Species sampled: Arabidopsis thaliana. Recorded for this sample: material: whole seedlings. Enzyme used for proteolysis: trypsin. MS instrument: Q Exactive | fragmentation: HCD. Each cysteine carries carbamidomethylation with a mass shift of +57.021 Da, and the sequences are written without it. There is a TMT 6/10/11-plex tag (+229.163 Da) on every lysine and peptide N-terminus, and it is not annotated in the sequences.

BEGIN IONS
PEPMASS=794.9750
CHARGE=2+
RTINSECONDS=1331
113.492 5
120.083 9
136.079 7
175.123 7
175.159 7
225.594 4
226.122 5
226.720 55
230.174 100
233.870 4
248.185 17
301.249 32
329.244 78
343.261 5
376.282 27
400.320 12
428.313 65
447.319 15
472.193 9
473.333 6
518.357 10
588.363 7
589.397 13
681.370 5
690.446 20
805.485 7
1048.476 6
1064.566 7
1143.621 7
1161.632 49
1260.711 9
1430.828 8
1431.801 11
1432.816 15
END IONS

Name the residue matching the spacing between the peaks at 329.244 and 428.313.
The interval measures 99.069 and matches valine (V), residue mass 99.068.

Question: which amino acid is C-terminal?
Residue: lysine (K).

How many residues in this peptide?
Number of residues: 12.

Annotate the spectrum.
376.282 y1 +K; 447.319 y2 +A; 518.357 y3 +A; 589.397 y4 +A; 690.446 y5 +T; 1064.566 y9; 1161.632 y10 +P; 1260.711 y11 +V; 329.244 b1 +V; 428.313 b2 +V; 1143.621 y10-H2O; 301.249 a1; 400.320 a2; 226.122 internal-PGA; 472.193 internal-PGAMD; 230.174 cleaved tag

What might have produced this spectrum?
VVPGAMDTAAAK
Match confidence: 0.99

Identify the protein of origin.
Glycerol-3-phosphate dehydrogenase SDP6, mitochondrial (SDP6, Q9SS48), residues 501 to 512.

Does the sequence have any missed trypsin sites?
Missed sites: 0.

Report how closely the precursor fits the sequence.
The expected m/z is 794.9603, making the error +18.5 ppm.

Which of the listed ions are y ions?
y1, y2, y3, y4, y5, y9, y10 and y11.